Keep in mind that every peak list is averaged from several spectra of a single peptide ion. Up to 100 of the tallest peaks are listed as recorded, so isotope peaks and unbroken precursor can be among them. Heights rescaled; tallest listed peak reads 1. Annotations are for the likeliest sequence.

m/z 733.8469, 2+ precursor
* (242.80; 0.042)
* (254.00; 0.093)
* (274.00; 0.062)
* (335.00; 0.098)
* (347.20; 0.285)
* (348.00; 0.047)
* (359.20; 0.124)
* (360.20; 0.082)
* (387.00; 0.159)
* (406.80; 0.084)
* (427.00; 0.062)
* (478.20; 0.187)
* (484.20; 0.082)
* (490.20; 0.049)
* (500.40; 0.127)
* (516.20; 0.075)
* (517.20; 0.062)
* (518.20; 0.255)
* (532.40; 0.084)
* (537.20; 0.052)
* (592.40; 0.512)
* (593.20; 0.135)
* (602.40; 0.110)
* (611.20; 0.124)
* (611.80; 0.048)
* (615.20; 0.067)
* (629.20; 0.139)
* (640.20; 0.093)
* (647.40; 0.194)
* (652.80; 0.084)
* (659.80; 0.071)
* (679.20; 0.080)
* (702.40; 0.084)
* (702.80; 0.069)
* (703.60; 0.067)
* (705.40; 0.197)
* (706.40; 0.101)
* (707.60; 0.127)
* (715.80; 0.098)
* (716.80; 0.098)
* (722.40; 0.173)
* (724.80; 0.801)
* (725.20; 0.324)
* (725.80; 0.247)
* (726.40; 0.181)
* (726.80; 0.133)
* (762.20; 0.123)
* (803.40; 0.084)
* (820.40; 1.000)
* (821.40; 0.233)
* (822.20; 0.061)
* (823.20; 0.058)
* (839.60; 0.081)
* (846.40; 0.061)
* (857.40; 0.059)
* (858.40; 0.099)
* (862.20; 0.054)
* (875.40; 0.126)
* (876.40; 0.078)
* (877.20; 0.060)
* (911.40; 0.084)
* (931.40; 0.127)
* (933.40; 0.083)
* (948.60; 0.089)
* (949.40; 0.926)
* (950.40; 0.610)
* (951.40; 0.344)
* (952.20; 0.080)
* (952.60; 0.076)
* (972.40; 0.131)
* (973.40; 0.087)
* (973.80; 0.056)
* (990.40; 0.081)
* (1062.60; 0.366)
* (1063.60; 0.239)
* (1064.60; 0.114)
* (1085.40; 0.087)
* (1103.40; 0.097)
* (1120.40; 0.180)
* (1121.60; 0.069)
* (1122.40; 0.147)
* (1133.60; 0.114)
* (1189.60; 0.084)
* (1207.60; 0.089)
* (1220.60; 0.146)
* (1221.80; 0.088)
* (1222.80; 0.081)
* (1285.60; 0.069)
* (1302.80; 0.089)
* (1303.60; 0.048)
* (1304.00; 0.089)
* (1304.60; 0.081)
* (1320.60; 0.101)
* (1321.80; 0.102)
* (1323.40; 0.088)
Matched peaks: y_3 = 347.20, y_4 = 478.20, y_5 = 592.40, y_6 = 705.40, y_7 = 820.40, y_8 = 949.40, y_9 = 1062.60, y_10 = 1133.60, y_11 = 1220.60, b_5 = 518.20, b_7 = 762.20, b_8 = 875.40, b_10 = 1120.40, b_11 = 1207.60, b_12 = 1320.60, y_7-NH3 = 803.40, y_8-H2O = 931.40, b_6-H2O = 629.20, b_8-H2O = 857.40, b_9-NH3 = 972.40, b_10-NH3 = 1103.40, a_5 = 490.20, prec-H2O++ = 724.80, y_6 13C = 706.40, y_7 13C = 821.40, b_8 13C = 876.40, y_8 13C = 950.40, b_9-NH3 13C = 973.40, y_9 13C = 1063.60, b_10 13C = 1121.60
Possible identities:
  MDSALEDLNMSLK (very strong, 99%)
Modifications: none

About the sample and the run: The sample originates from Danio rerio. Ion dissociation was performed by CID. Fragment m/z values are accurate only to about 0.5.